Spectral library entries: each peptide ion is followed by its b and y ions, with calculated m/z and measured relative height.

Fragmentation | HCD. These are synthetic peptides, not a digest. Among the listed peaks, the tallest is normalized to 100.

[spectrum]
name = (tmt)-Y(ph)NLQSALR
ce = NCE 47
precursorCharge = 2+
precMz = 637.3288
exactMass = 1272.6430
m/z,Intensity,label
175.119,100,y1
288.203,10,y2
359.240,12,y3
446.272,15,y4
473.200,21,b1
574.331,7,y5
587.243,81,b2
687.415,8,y6
700.327,31,b3
801.458,4,y7
828.385,15,b4
915.417,7,b5
986.455,2,b6

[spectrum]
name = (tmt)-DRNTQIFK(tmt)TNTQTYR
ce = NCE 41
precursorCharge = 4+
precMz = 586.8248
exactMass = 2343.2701
m/z,Intensity,label
175.119,100,y1
251.153,34,b2(2+)
308.174,19,b3(2+)
338.182,18,y2
345.197,32,b1
358.698,10,b4(2+)
422.727,43,b5(2+)
439.230,21,y3
479.269,19,b6(2+)
487.957,15,b8(3+)
501.298,4,b2
521.640,10,b9(3+)
552.804,12,b7(2+)
559.654,28,b10(3+)
567.289,13,y4
593.337,15,b11(3+)
615.341,3,b3
620.846,19,y8(2+)
636.023,19,b12(3+)
667.367,7,y14(3+)
668.336,16,y5
669.706,6,b13(3+)
694.380,40,y9(2+)
716.389,9,b4
724.060,18,b14(3+)
750.922,21,y10(2+)
781.956,1,b9(2+)
782.379,15,y6
814.952,6,y11(2+)
838.978,3,b10(2+)
844.447,4,b5
865.475,4,y12(2+)
883.427,22,y7
889.502,1,b11(2+)
922.497,6,y13(2+)
953.531,1,b12(2+)
957.531,3,b6
1104.600,3,b7

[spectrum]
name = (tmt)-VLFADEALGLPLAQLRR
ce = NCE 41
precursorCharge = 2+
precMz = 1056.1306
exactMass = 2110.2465
m/z,Intensity,label
175.119,44,y1
329.239,100,b1
331.220,2,y2
442.323,58,b2
512.325,1,y9(2+)
589.391,25,b3
660.428,11,b4
668.907,2,y12(2+)
775.455,40,b5
853.537,4,y7
904.498,27,b6
975.535,19,b7
1023.642,2,y9
1088.619,7,b8
1145.640,15,b9
1207.763,2,y11
1258.724,5,b10
1336.806,2,y12

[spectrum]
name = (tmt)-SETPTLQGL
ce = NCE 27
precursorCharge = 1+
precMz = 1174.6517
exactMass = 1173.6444
m/z,Intensity,label
317.202,5,b1
430.266,3,y4
446.245,34,b2
547.292,98,b3
628.366,37,y6
729.414,9,y7
745.393,38,b5
858.477,83,b6
986.536,100,b7
1043.557,28,b8